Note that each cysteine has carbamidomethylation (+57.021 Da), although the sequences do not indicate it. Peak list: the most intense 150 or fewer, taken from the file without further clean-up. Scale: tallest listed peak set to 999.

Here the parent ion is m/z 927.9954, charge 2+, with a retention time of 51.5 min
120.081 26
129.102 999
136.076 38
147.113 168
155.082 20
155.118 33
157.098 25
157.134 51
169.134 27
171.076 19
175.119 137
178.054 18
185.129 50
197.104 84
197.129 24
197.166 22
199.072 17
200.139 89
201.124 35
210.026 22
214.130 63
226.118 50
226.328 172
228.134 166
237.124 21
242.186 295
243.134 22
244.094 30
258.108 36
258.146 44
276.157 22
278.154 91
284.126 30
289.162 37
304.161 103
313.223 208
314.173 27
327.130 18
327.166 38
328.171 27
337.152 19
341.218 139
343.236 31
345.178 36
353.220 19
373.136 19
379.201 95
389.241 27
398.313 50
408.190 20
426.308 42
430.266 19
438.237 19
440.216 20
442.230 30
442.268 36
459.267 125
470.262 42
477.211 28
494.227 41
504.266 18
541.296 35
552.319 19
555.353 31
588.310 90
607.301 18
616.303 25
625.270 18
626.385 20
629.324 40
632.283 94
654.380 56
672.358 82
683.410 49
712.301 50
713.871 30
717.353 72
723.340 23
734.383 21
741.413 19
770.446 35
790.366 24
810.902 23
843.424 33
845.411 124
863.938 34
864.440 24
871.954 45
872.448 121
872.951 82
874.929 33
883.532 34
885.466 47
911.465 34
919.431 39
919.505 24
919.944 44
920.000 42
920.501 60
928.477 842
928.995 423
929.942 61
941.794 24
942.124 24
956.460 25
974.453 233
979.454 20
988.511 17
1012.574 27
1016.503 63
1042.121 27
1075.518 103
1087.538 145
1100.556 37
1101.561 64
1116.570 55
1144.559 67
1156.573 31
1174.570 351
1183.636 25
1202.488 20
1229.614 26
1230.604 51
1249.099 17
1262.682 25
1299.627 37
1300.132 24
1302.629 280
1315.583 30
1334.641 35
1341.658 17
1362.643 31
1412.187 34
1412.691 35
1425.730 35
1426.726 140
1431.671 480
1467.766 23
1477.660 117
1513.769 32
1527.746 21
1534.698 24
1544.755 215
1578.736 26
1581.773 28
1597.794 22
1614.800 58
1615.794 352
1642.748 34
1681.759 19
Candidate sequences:
1. LKTSPVEGLSGNPADLEK (prob. 0.90)
Modifications: none
Calculated mass: 1853.9735 Da
Intensity explained: 18%
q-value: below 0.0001
Residues whose order the peaks leave open: L1-K2, P5-V6, G8-S10, G11-N12, P13-A14
Labelled peaks: y1 at 147.113, y2 at 276.157, y3 at 389.241, y4 at 504.266, y6 at 672.358, y8 at 843.424, y11 at 1100.556, y12 at 1229.614, y14 at 1425.730, b2 at 242.186, b3 at 343.236, b4 at 430.266, b6 at 626.385, b10 at 1012.574, b12 at 1183.636, y1-H2O at 129.102, y2-H2O at 258.146, b13-H2O at 1262.682

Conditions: Derived from Rattus norvegicus. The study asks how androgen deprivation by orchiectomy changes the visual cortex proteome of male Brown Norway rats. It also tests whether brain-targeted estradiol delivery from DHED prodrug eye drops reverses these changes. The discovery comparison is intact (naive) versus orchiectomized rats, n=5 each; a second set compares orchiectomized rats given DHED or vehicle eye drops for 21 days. Recorded for this sample: strain: Brown Norway; material: visual cortex; treatment: orchiectomy. Digestion enzyme: trypsin. Run on Orbitrap Exploris 480.